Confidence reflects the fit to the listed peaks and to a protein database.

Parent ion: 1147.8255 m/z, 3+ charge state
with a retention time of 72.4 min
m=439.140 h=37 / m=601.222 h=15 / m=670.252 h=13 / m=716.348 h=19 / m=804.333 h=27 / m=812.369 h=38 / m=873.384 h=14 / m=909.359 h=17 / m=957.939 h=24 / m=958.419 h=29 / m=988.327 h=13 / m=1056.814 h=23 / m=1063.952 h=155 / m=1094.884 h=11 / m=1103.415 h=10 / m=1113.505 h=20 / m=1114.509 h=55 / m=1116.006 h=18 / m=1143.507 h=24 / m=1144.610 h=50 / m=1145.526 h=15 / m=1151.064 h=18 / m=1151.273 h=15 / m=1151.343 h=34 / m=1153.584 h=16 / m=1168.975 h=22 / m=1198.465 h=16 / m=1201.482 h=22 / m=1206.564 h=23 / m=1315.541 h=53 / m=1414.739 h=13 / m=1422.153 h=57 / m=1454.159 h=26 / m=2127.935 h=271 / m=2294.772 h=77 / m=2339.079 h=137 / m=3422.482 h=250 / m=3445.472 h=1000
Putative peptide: EFC(cam)YSTDEALVPDPC(cam)SHWGHYADDLSLEK
Certainty: 60%
Measured neutral mass: 3440.455 Da
Interpreted peaks:
mz,ion
1063.95,y(18)++
2339.08,y(20)
1315.54,b(11)
957.94,y(16)++
1113.51,y(19)++
1198.47,b(10)-H2O
1103.42,b(9)

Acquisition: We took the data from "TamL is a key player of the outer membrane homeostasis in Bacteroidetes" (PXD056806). Sample origin: Flavobacterium johnsoniae. Sample conditions: medium: CYE medium. Proteolysis: trypsin. Instrument for these spectra: timsTOF Pro.